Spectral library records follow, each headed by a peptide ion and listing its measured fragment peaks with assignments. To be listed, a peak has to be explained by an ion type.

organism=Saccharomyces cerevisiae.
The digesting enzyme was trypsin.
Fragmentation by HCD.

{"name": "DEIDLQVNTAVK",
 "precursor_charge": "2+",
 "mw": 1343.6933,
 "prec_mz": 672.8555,
 "masses": [101.071,102.055,129.103,130.087,147.114,217.082,245.077,246.182,341.221,532.306,631.382,742.412,759.439,872.536,987.549],
 "heights": [60.0,12.7,61.3,22.7,34.9,53.1,100.0,18.5,31.4,15.5,28.9,18.0,30.7,18.2,42.4],
 "assignment": ["imm. Q","imm. E","y1-H2O","y1-NH3","y1","a2","b2","y2","internal LQV","y5","y6","y7-NH3","y7","y8","y9"]}
Confidence: confident

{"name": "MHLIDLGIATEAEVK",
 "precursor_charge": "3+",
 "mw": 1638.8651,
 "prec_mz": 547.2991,
 "masses": [102.056,110.072,129.103,130.087,145.098,147.113,173.093,201.088,231.099,246.182,269.108,284.126,302.137,330.133,365.192,375.226,382.193,431.178,446.263,495.278,557.294,575.307,592.298,610.304,676.354,723.390,729.383,747.391,752.418,780.411,893.496],
 "heights": [8.1,53.9,36.0,27.0,10.1,41.1,11.6,11.4,10.9,37.7,43.6,10.2,8.0,10.5,7.2,7.7,46.4,14.6,35.6,10.3,7.3,36.6,11.4,47.2,68.2,11.2,19.0,81.7,18.9,100.0,10.8],
 "assignment": ["imm. E","imm. H","y1-H2O","y1-NH3","internal AT-CO","y1","internal AT","internal EA","internal TE","y2","b2","internal ATE-H2O","internal ATE","internal EAE","y7-H2O(2+)","y3","b3","internal TEAE","y4","b4","y5-H2O","y5","b5-H2O","b5","y6","b6","y7-H2O","y7","a7","b7","b8"]}
Confidence: confident

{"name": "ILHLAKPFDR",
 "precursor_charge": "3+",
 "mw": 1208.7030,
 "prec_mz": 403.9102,
 "masses": [110.072,112.087,120.081,129.115,175.120,199.182,200.141,217.134,223.156,227.176,245.128,251.151,267.639,273.122,290.148,322.189,328.520,331.686,364.236,366.215,367.205,423.750,435.276,437.217,450.286,492.277,517.247,534.270,548.819,662.363,733.401,846.487],
 "heights": [100.0,4.3,23.9,3.8,50.5,31.9,5.7,4.6,50.3,5.1,3.4,83.6,39.5,3.5,8.7,8.3,46.4,9.2,34.3,7.0,4.3,10.4,7.4,35.4,5.0,32.4,8.7,95.9,7.3,15.6,66.0,42.5],
 "assignment": ["imm. H","imm. R-NH3","imm. F","imm. R","y1","a2","internal AK","internal PF-CO","internal LH-CO","b2","internal PF","internal LH","y4(2+)","y2-NH3","y2","internal HLA","y8(3+)","y5(2+)","b3","y9(3+)","y6(2+)","y7(2+)","internal LHLA","y3","internal HLAK","y8(2+)","y4-NH3","y4","y9(2+)","y5","y6","y7"]}
Confidence: confident